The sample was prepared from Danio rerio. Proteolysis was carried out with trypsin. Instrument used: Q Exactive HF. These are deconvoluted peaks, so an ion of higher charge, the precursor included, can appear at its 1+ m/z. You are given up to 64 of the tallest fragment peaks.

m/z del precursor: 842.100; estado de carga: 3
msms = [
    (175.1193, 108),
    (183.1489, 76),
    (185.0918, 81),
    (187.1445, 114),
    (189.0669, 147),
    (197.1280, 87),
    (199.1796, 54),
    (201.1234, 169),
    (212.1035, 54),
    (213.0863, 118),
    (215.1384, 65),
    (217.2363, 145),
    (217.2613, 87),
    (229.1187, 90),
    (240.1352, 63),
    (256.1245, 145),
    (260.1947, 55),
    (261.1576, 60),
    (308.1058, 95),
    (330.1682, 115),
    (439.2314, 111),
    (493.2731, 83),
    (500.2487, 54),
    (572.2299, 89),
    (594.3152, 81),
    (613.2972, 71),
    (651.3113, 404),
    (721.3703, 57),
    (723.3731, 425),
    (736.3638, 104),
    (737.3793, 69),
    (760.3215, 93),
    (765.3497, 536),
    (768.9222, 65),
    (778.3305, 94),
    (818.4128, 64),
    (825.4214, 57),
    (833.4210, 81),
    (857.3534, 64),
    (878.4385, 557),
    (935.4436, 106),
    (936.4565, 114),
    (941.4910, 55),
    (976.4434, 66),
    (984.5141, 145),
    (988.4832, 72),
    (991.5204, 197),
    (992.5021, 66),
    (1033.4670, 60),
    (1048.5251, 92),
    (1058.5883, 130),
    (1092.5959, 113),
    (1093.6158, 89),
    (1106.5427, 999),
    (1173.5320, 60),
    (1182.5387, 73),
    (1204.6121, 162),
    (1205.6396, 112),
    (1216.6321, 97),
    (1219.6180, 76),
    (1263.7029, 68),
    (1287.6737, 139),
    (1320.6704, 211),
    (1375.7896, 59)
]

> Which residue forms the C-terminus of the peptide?
R, that is, arginine.

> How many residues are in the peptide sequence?
It has 22 residues.

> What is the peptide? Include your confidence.
HELLTEPDLGVTIDLINPDTYR
Assignment confidence: very high

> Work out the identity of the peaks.
y1	175.1193
int(PD-CO)	185.0918
int(LT-CO)	187.1445
int(LT-H2O)	197.1280
int(VT)	201.1234
int(NP)	212.1035
int(PD)	213.0863
int(LT)	215.1384
int(DL)	229.1187
y3	439.2314
b4	493.2731
b5	594.3152
y5	651.3113
b6	723.3731
y6	765.3497
y7	878.4385
b8	935.4436
y8	991.5204
b9	1048.5251
y9	1106.5427
b11	1204.6121
y10	1219.6180
b12-H2O	1287.6737
y11	1320.6704

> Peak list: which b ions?
b4, b5, b6, b8, b9 and b11.

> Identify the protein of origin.
RNA polymerase II-associated factor 1 homolog (paf1, Q4U0S5), residues 72 to 93.